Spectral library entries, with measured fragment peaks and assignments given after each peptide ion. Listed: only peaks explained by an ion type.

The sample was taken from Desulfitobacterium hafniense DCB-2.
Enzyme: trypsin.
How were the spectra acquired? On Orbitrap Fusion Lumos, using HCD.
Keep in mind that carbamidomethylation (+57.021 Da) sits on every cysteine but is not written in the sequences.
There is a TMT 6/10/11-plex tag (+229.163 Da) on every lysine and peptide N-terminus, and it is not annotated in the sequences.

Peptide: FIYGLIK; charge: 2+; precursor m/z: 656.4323
  [120.082,30] imm F
  [136.077,30] imm Y
  [221.094,31] internal-YG
  [230.172,1000] whole tag
  [334.179,106] internal-IYG
  [349.247,298] a1
  [376.279,459] y1
  [377.242,730] b1
  [447.264,26] internal-IYGL
  [462.332,170] a2
  [489.364,251] y2
  [490.327,395] b2
  [602.449,82] y3
  [625.395,72] a3
  [653.391,218] b3
  [659.470,338] y4
  [682.420,29] a4
  [710.413,340] b4
  [795.503,110] a5
  [822.534,452] y5
  [823.497,301] b5
  [935.619,229] y6
  [936.582,110] b6
Estimated confidence: confident, 99%

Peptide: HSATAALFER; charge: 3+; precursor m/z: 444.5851
  [120.082,272] imm F
  [145.099,138] internal-AT-28
  [157.135,126] internal-AL-28
  [158.094,104] y1-17
  [173.094,117] internal-AT
  [175.121,646] y1
  [184.120,312] b1^2
  [185.130,67] internal-AL
  [218.631,379] b2-18^2
  [226.121,85] y3^2
  [227.637,531] b2^2
  [230.173,364] whole tag
  [233.167,119] internal-LF-28
  [244.132,127] internal-ATA
  [249.126,161] internal-FE-28
  [254.151,167] b3-18^2
  [256.168,75] internal-AAL
  [261.163,69] internal-LF
  [263.156,193] b3^2
  [277.121,183] internal-FE
  [287.138,190] y2-17
  [304.165,177] y2
  [304.675,935] b4-18^2
  [313.680,177] b4^2
  [339.238,183] a1
  [340.194,81] b5-18^2
  [349.199,66] b5^2
  [367.234,1000] b1
  [426.272,101] a2
  [434.208,261] y3-17
  [436.256,234] b2-18
  [451.235,744] y3
  [454.267,619] b2
  [497.310,113] a3
  [507.294,102] b3-18
  [525.305,385] b3
  [547.294,62] y4-17
  [564.320,618] y4
  [598.358,53] a4
  [608.343,232] b4-18
  [626.354,238] b4
  [635.358,695] y5
  [679.381,73] b5-18
  [697.392,167] b5
  [706.396,456] y6
  [768.429,83] b6
  [807.445,203] y7
Estimated confidence: confident, 99%

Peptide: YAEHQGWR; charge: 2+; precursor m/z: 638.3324
  [110.072,353] imm H
  [158.094,129] y1-17
  [159.093,88] imm W
  [175.121,497] y1
  [230.172,1000] whole tag
  [393.238,123] b1
  [429.723,78] b5^2
  [458.234,68] b6^2
  [464.275,112] b2
  [565.324,76] a3
  [593.319,314] b3
  [683.343,163] y5
  [702.383,67] a4
  [730.379,118] b4
  [858.437,72] b5
  [883.424,155] y7
Estimated confidence: confident, 99%